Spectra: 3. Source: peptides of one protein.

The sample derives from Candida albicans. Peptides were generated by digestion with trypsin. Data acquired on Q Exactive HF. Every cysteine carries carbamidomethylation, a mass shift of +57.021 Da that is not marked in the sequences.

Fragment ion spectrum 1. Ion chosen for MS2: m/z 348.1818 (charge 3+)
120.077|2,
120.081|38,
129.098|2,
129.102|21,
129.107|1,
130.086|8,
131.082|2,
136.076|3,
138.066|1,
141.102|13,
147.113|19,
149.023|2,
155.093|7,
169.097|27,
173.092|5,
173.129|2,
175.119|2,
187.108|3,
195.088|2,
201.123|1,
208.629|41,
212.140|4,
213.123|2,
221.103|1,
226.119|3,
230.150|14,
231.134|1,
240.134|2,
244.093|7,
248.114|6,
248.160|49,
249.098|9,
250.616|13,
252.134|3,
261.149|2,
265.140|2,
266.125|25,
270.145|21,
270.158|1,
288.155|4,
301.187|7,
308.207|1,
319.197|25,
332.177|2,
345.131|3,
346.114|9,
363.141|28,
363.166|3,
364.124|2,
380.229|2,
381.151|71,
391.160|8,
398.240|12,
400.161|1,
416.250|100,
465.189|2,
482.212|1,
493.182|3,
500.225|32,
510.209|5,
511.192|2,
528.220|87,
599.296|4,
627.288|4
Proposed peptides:
#1 HQDFVPATK (near certain)
Peak identities:
120.081 immonium F
129.102 y1-H2O
130.086 y1-NH3
141.102 internal PA-CO
147.113 y1
169.097 internal PA
173.092 internal AT
208.629 y4 2+
230.150 y2-H2O
231.134 y2-NH3
244.093 internal QD
248.114 b2-H2O
248.160 y2
249.098 b2-NH3
252.134 internal PAT-H2O
266.125 b2
270.145 internal PAT
301.187 y3-H2O
319.197 y3
363.141 b3-H2O
364.124 b3-NH3
381.151 b3
391.160 internal QDF
398.240 y4-H2O
416.250 y4
500.225 a4
510.209 b4-H2O
511.192 b4-NH3
528.220 b4
599.296 a5
627.288 b5

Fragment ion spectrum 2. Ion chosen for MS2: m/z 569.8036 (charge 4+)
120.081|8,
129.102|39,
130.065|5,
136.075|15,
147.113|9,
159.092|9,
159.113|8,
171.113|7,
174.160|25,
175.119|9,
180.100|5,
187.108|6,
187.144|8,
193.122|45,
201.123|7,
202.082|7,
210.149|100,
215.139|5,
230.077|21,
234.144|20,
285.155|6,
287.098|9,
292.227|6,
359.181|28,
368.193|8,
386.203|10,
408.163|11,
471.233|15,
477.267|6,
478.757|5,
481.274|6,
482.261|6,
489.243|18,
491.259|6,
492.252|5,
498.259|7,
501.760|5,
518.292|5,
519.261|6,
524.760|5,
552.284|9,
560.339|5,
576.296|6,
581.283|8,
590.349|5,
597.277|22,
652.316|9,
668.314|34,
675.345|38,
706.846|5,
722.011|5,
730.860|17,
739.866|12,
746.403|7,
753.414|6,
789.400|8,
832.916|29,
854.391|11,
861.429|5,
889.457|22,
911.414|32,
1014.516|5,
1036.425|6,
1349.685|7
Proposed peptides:
#1 LGNTILSVEPTHNFYLKDSK (near certain)
Peak identities:
120.081 immonium F
129.102 y1-H2O
136.075 immonium Y
147.113 y1
171.113 b2
234.144 y2
285.155 b3
368.193 b4-H2O
386.203 b4
477.267 y4
481.274 b5-H2O
482.261 b5-NH3
576.296 y9 2+
590.349 y5
597.277 internal PTHNF
675.345 y11 2+
730.860 y12-H2O 2+
739.866 y12 2+
753.414 y6
789.400 y13 2+
832.916 y14 2+
889.457 y15 2+
1014.516 y8
1349.685 y11

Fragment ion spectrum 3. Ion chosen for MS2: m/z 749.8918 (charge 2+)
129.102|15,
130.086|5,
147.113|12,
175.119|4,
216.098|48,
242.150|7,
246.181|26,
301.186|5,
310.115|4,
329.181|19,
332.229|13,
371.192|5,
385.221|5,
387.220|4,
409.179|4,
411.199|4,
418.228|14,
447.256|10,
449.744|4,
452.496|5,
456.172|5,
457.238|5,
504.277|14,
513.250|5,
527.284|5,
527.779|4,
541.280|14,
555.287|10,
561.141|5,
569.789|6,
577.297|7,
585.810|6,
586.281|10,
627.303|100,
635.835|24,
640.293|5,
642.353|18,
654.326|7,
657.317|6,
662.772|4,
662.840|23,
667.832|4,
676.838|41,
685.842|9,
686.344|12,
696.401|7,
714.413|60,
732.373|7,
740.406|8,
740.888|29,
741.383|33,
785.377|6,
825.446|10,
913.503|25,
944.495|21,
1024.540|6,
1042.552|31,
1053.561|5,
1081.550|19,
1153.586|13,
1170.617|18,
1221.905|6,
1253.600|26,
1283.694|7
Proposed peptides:
#1 IDRGGIQGFHGDVK (near certain)
Peak identities:
129.102 y1-H2O
130.086 y1-NH3
147.113 y1
242.150 internal IQ
246.181 y2
310.115 internal HGD
385.221 b3
409.179 internal HGDV
418.228 y4
541.280 b10 2+
555.287 y5
569.789 b11 2+
627.303 b12 2+
635.835 y12 2+
667.832 b13-H2O 2+
676.838 b13 2+
740.406 b7
740.888 precursor-H2O 2+
741.383 precursor-NH3 2+
944.495 b9
1053.561 a10
1081.550 b10
1253.600 b12

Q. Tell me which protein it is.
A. Hyphally regulated cell wall protein 1 (HYR1, Q5AL03).

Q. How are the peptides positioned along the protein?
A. IDRGGIQGFHGDVK (28-41), HQDFVPATK (181-189), LGNTILSVEPTHNFYLKDSK (206-225).

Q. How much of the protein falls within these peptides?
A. 5% of the protein: 43 of 919 residues.